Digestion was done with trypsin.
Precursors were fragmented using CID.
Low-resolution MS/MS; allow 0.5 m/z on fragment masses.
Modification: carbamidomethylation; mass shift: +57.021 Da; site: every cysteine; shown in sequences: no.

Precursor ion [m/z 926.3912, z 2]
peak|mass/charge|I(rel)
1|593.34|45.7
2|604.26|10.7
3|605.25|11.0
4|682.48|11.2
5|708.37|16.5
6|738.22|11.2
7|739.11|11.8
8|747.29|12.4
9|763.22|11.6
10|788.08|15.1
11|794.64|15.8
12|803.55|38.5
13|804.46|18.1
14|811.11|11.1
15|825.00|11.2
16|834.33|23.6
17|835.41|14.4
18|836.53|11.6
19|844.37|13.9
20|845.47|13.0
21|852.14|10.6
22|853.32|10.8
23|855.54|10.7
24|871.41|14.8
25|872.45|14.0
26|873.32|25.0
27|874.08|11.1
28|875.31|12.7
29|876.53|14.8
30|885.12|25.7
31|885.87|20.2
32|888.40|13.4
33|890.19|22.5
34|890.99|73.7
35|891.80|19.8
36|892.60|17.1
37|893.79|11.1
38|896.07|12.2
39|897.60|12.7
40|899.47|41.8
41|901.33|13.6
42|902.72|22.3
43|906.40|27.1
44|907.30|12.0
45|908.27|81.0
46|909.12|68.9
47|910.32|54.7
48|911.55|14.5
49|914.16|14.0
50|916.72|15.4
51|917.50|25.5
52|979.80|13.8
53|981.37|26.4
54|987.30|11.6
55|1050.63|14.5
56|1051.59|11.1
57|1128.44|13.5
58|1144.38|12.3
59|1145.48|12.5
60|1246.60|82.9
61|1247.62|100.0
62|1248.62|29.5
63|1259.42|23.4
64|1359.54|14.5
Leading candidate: SGFGGSGSSFASDDPFSSR
How sure: 0.90
Chemical formula: C78H110N22O31; Bond coverage: 5 of 18; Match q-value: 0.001; Precursor neutral mass: 1850.768 Da; Peptide ends: one end was not made by the enzyme
Assignments:
593.34  y5
981.37  y9
917.50  precursor-H2O 2+
1259.42  b14
708.37  y6
1359.54  y13
1128.44  y10
1144.38  b13
853.32  b10-H2O